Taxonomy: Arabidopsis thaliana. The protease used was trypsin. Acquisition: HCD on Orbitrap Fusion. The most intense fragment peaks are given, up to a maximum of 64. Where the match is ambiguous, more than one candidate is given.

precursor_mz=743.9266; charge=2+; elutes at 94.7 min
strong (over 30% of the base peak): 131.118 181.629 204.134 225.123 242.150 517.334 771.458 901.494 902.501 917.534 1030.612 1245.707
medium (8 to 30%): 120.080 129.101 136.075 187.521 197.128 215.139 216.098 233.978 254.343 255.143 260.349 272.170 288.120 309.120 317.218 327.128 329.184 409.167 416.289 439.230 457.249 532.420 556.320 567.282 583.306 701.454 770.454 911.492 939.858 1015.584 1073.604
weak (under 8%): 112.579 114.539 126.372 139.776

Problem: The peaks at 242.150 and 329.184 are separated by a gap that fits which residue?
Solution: The difference is 87.034, which corresponds to serine (S), residue mass 87.032.

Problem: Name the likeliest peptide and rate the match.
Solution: IQSQLSEALTVIGK - secure, 99%

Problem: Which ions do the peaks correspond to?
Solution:
129.101 y1-18
197.128 int(LT-18)
204.134 y2
215.139 int(LT)
216.098 int(QS)
225.123 b2-17
242.150 b2
288.120 int(SEA)
317.218 y3
329.184 b3
416.289 y4
439.230 b4-18
517.334 y5
701.454 y7
917.534 y9
1030.612 y10
1245.707 y12

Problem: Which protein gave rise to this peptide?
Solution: Exportin-2 (CAS, Q9ZPY7), residues 109 to 122 (shared; other genes: 1).

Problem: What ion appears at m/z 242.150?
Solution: m/z 242.150 is b2: the first 2 residues (IQ), charge 1+.